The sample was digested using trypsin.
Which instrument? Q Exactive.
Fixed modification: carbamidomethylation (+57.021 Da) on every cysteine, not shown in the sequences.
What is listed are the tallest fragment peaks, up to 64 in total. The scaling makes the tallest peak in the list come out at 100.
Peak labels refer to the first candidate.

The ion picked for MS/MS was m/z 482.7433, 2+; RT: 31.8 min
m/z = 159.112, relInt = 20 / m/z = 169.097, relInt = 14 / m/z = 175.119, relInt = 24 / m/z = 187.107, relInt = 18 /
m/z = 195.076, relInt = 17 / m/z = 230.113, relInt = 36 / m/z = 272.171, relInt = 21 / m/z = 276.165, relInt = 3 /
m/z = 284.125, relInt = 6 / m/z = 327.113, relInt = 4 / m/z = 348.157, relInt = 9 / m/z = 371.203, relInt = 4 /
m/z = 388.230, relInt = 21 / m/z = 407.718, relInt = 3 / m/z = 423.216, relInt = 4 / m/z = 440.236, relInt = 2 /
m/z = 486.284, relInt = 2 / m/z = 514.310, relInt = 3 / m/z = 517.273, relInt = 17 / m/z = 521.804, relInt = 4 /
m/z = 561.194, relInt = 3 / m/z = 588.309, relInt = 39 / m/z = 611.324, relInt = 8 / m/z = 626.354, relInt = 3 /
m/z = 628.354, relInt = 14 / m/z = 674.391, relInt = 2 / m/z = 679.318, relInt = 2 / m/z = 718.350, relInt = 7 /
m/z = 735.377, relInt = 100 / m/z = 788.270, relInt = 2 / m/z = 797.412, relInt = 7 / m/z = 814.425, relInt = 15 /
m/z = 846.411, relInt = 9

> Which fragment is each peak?
175.119 -> y1, 230.113 -> b2, 348.157 -> internal FAE, 371.203 -> y3-NH3, 388.230 -> y3, 423.216 -> y7-H2O^2, 517.273 -> y4, 588.309 -> y5, 718.350 -> y6-NH3, 735.377 -> y6, 846.411 -> y7-NH3

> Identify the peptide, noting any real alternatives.
TQFAEVNR
Estimated confidence: probable
Other contenders: none found

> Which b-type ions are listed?
b2.

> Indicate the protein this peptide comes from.
EGF-like domain-containing protein (LOC106606371, A0A1S3S0Q1), residues 104 to 111.